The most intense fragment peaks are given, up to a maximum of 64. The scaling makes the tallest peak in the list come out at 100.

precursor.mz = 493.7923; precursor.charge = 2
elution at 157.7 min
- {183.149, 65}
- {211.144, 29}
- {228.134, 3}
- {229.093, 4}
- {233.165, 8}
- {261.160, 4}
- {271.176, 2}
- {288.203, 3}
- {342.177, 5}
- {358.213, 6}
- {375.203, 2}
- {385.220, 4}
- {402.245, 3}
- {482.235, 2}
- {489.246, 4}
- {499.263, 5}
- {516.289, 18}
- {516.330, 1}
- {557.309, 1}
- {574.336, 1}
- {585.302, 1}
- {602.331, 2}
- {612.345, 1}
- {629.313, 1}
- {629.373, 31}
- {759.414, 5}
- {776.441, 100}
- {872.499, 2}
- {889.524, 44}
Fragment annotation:
y2 +IR 288.203
y3 +N 402.245
y4 +N 516.289
y5 +I 629.373
y6 +F 776.441
y7 +L 889.524
b2 +PL 211.144
b3 +F 358.213
y2-NH3 271.176
y3-NH3 385.220
y4-NH3 499.263
y5-NH3 612.345
y6-NH3 759.414
y7-NH3 872.499
a2 183.149
internal IN 228.134
internal NN 229.093
internal LF-CO 233.165
internal LF 261.160
internal INN 342.177
internal FIN 375.203
internal FINN 489.246
Proposed peptide: PLFINNIR
Assignment confidence: firm
Elemental formula: C46H75N13O11 | Error: -0.9 ppm | Matched intensity: 97% | Bonds covered: 6 of 7 | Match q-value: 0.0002 | Taxon: Chlorobaculum tepidum | Measured neutral mass: 985.570 Da | Specificity: one end was not made by the enzyme

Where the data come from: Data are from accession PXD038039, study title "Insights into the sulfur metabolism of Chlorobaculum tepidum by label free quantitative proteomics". Taxon: Chlorobaculum tepidum TLS. Lysis in S-TRAP buffer, TCEP/IAA, S-TRAP digestion, C18 desalting; nanoLC (C18, 45 min gradient for globules, 180 min for cells) on Orbitrap Fusion Lumos, DDA, HCD. Sample details: material: whole cell lysate; time: 40 hours post incubation. Digested with trypsin. Fragmentation by HCD.